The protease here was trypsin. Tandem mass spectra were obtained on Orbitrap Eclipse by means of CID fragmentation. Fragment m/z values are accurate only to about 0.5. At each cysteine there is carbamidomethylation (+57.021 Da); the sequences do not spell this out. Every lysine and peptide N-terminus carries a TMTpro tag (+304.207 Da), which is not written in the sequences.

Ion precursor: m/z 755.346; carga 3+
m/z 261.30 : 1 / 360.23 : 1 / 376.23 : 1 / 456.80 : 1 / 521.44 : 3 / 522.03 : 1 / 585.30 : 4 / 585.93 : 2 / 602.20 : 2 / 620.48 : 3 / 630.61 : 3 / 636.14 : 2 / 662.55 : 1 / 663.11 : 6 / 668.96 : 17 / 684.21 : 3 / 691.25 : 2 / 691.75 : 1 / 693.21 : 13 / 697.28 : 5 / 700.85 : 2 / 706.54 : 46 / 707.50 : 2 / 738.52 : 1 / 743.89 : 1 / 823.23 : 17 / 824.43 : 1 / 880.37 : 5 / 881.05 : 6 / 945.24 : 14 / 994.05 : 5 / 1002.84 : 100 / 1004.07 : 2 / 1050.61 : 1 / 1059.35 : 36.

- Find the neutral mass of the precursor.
  2263.016 Da, calculated as (m/z − 1.00728) × 3.

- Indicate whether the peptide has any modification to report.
  No, nothing to report.

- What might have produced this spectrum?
  EIHDLEQTNMEDEDIE (confidence 99%)

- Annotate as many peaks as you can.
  [(521.44, "b6++"), (585.30, "b7++"), (636.14, "b8++"), (693.21, "b9++"), (823.23, "b11++"), (945.24, "b13++"), (1002.84, "b14++"), (1059.35, "b15++")]

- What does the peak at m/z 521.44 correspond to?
  m/z 521.44 is due to b6++, that is, the first 6 residues (EIHDLE), charge 2+.